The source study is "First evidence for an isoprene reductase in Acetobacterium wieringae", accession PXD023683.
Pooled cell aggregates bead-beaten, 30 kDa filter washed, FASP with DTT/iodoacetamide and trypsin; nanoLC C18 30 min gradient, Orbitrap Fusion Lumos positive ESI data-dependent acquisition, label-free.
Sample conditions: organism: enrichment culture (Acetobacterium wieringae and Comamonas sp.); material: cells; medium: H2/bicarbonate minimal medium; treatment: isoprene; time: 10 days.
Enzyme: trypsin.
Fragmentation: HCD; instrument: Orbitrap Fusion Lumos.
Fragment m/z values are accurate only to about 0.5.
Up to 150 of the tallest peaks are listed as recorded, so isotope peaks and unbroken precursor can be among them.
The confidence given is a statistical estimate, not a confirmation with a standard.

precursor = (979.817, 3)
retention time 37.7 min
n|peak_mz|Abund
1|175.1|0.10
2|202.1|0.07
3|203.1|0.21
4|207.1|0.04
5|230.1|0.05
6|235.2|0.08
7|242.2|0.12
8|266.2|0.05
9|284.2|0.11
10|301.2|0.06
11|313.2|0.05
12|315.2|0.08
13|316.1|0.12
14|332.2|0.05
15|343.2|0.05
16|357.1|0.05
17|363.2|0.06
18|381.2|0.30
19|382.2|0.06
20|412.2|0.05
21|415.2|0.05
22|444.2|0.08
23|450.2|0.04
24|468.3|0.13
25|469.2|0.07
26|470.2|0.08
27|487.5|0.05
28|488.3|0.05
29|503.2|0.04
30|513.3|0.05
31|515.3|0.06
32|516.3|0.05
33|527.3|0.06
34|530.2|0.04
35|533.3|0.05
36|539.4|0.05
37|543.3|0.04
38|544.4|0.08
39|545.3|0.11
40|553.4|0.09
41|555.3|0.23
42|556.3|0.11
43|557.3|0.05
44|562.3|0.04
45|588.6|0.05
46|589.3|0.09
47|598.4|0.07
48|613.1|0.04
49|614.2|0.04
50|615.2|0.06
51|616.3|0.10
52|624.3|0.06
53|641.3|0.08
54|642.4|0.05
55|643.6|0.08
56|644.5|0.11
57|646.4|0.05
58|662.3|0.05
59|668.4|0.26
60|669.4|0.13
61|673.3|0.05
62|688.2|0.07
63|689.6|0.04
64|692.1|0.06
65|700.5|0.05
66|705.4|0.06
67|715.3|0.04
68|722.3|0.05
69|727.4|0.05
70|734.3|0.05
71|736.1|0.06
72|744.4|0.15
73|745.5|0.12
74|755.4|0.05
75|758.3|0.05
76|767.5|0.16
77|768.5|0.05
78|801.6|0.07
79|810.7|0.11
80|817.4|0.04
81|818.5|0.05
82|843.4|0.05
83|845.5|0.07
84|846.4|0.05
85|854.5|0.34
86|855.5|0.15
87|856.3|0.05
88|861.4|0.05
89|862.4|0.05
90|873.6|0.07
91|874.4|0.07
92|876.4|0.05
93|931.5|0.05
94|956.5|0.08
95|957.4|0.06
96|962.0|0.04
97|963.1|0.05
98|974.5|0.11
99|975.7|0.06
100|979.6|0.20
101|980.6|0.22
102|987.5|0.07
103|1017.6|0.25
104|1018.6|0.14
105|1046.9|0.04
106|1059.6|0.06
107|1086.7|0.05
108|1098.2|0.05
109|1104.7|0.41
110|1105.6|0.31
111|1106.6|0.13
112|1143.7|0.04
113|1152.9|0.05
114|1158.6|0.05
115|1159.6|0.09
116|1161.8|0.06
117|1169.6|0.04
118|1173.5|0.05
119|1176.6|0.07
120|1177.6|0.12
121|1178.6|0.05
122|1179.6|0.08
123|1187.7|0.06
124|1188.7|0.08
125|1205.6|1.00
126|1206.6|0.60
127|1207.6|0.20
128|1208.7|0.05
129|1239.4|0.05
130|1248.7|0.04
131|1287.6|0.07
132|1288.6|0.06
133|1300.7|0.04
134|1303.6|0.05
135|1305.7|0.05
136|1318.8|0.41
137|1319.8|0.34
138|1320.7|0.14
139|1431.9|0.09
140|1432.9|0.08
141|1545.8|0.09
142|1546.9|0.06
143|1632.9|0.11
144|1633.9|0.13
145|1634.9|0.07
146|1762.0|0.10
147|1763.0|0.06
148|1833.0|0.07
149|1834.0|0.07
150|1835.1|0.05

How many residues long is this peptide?
Length: 27 residues.

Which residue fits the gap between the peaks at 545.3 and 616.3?
The gap equals 71.0 and corresponds to alanine (A), which has a residue mass of 71.0.

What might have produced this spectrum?
1) MAIQTAQTEMAESNLITSYSVISSPHK (near certain)

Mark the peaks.
1205.6 y11+, 1206.6 y11+ isotope, 1104.7 y10+, 1318.8 y12+, 854.5 y8+, 1319.8 y12+ isotope, 381.2 y3+, 668.4 y6+, 1017.6 y9+, 555.3 y5+, 203.1 b2+, 767.5 y7+, 855.5 y8+ isotope, 744.4 b7+, 1018.6 y9+ isotope, 1633.9 y15+ isotope, 669.4 y6+ isotope, 468.3 y4+, 316.1 b3+, 974.5 b9+, 284.2 y2+, 1632.9 y15+, 810.7 b15++, 545.3 b5+, 556.3 y5+ isotope, 1762.0 y16+, 616.3 b6+, 175.1 a2+, 1545.8 y14+, 1431.9 y13+, 1159.6 b11-NH3+, 956.5 b9-H2O+, 444.2 b4+, 1432.9 y13+ isotope, 1176.6 b11+, 845.5 b8+, 1833.0 y17+, 1287.6 b12-H2O+, 1763.0 y16+ isotope, 1546.9 y14+ isotope, 382.2 y3+ isotope, 1161.8 y21++, 975.7 b9+ isotope, 527.3 b5-H2O+, 1305.7 b12+, 266.2 y2-H2O+, 727.4 b7-NH3+, 768.5 y7+ isotope, 846.4 b8+ isotope, 450.2 y4-H2O+, 1300.7 y12-H2O+

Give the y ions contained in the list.
y2, y3, y4, y5, y6, y7, y8, y9, y10, y11, y12, y13, y14, y15, y16, y17 and y21.